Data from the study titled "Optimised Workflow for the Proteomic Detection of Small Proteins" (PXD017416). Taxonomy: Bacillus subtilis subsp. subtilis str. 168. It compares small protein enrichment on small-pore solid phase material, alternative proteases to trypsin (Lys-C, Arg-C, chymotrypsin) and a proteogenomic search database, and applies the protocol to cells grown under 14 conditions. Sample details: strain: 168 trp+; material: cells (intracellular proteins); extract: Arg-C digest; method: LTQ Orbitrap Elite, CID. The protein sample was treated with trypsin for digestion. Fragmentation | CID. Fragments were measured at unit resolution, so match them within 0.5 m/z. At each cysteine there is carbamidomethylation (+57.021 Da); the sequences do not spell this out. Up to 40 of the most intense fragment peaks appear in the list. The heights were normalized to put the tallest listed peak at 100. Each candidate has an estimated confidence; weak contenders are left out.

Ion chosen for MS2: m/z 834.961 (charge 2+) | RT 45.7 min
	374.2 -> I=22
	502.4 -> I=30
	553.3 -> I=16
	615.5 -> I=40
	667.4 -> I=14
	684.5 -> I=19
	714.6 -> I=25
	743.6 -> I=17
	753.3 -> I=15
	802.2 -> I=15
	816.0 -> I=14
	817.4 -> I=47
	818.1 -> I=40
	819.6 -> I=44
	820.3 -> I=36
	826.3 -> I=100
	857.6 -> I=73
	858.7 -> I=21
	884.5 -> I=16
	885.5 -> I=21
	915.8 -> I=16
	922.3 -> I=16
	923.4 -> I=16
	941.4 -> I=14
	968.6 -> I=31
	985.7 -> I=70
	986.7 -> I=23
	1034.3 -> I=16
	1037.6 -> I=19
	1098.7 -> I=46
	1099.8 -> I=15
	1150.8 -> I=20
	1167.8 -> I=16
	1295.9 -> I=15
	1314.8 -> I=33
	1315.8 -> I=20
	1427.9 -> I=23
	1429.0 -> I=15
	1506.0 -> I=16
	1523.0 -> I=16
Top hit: QIISEIQNQLQNLK (0.99)
Chemical formula: C72H125N21O24; Calculated monoisotopic mass: 1667.9206 Da; Share of listed intensity explained: 70%; Bond coverage: 10 of 13; From protein: Transition state regulatory protein AbrB (abrB, P08874); Position in protein: 83-96; Species: Bacillus subtilis; Specificity: one end was not made by the enzyme; Residues whose order the peaks leave open: Q1-I2, S4-E5, N12-L13
Ion assignments: [(374.2, "y3"), (502.4, "y4"), (553.3, "b5-H2O"), (615.5, "y5"), (667.4, "b6-NH3"), (684.5, "b6"), (714.6, "y12++"), (743.6, "y6"), (826.3, "parent-H2O++"), (857.6, "y7"), (858.7, "y7 isotope"), (968.6, "y8-NH3"), (985.7, "y8"), (986.7, "y8 isotope"), (1037.6, "b9-NH3"), (1098.7, "y9"), (1099.8, "y9 isotope"), (1150.8, "b10-NH3"), (1167.8, "b10"), (1295.9, "b11"), (1314.8, "y11"), (1315.8, "y11 isotope"), (1427.9, "y12"), (1429.0, "y12 isotope"), (1506.0, "b13-NH3"), (1523.0, "b13")]